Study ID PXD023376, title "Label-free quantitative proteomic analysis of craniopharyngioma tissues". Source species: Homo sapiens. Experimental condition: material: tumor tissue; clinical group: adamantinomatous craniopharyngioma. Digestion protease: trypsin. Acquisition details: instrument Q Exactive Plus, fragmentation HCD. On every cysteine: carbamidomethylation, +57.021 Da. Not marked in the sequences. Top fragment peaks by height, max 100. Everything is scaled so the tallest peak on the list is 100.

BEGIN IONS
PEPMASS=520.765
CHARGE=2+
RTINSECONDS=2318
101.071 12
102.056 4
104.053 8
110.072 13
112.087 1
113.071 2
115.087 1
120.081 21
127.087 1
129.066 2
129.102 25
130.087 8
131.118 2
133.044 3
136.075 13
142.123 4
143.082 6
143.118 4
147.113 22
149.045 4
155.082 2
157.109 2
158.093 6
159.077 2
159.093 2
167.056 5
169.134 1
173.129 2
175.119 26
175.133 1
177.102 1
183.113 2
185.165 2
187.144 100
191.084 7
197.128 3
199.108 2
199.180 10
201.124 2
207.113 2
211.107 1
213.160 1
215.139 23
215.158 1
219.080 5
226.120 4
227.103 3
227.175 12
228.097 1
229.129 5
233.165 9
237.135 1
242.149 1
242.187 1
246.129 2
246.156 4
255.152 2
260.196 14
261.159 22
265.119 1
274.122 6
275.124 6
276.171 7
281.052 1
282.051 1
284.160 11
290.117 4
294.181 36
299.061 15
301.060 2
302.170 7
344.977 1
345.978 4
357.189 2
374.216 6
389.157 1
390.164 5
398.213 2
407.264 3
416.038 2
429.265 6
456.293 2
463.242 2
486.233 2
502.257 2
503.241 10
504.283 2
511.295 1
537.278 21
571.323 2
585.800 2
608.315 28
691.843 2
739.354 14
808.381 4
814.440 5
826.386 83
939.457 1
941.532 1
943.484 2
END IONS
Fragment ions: 175.119: y1 +R, 246.156: y2 +A, 374.216: y4 +AG, 537.278: y5 +Y, 608.315: y6 +A, 739.354: y7 +M, 826.386: y8 +S, 215.139: b2 +TL, 302.170: b3 +S, 157.109: y1-H2O, 158.093: y1-NH3, 229.129: y2-NH3, 357.189: y4-NH3, 808.381: y8-H2O, 197.128: b2-H2O, 284.160: b3-H2O, 486.233: b5-H2O, 187.144: a2, 101.071: AG-CO internal, 129.066: AG internal, 173.129: LS-CO internal, 183.113: LS-H2O internal, 191.084: SM-CO internal, 201.124: LS internal, 219.080: SM internal, 290.117: SMA internal, 104.053: Imm-M, 112.087: Imm-R-NH3, 136.075: Imm-Y
Plausible peptides:
* TLSMAYAGAR (confidence 99%)
PTMs: none; Formula: C44H73N13O14S; Theoretical neutral mass: 1039.5121 Da; Intensity explained: 52%; Bonds covered: 7 of 9; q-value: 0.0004; Organism: Homo sapiens; Termini: one end was not made by the enzyme; Residues whose order the peaks leave open: T1-L2, A7-G8